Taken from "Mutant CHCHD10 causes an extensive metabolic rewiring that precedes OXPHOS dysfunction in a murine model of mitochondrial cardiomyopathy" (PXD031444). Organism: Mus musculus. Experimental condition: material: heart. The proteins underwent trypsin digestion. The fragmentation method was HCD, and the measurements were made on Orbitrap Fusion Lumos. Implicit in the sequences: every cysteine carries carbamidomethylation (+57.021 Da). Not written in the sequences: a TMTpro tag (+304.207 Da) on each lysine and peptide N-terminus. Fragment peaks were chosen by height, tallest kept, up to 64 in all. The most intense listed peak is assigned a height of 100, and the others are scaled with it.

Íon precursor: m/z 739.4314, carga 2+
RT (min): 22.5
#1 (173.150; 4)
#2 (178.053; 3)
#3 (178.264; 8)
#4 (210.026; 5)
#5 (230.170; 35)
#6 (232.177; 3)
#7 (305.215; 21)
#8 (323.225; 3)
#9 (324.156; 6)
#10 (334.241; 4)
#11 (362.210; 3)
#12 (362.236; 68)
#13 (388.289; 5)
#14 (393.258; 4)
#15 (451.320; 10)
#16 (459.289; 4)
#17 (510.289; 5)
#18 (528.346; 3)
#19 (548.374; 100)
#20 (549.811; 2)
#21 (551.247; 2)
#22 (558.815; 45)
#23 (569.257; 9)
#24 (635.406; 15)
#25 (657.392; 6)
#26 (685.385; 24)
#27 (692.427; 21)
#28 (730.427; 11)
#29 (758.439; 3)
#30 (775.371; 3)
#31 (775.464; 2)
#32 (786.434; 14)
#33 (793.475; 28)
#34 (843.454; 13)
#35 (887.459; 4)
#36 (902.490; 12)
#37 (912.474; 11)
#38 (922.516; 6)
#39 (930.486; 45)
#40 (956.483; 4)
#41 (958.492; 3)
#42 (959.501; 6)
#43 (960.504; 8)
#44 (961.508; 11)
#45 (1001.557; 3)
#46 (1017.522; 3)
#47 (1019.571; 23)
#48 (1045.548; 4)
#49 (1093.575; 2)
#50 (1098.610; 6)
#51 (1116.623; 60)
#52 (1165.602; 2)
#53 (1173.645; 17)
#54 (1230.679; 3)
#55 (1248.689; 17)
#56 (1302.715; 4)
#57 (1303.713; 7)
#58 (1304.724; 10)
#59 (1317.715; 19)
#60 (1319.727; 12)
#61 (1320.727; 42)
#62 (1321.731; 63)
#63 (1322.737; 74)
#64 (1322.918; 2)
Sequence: GPPETGSPK
How sure: very strong
Calculated mass: 1476.8433 Da
Mass error: +3.3 ppm
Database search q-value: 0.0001
Taxon: Mus musculus
Measured neutral mass: 1476.848 Da
Explained peaks: 305.215 (intact tag), 324.156 (PPE internal), 334.241 (a1), 362.236 (b1), 451.320 (y1), 459.289 (b2), 510.289 (y7(2+)), 528.346 (a3), 548.374 (y2), 549.811 (y8-H2O(2+)), 558.815 (y8(2+)), 569.257 (PPETGS internal), 635.406 (y3), 657.392 (a4), 685.385 (b4), 692.427 (y4), 730.427 (precursor-H2O(2+)), 758.439 (a5), 775.464 (y5-H2O), 786.434 (b5), 793.475 (y5), 843.454 (b6), 902.490 (a7), 912.474 (b7-H2O), 922.516 (y6), 930.486 (b7), 1001.557 (y7-H2O), 1019.571 (y7), 1098.610 (y8-H2O), 1116.623 (y8)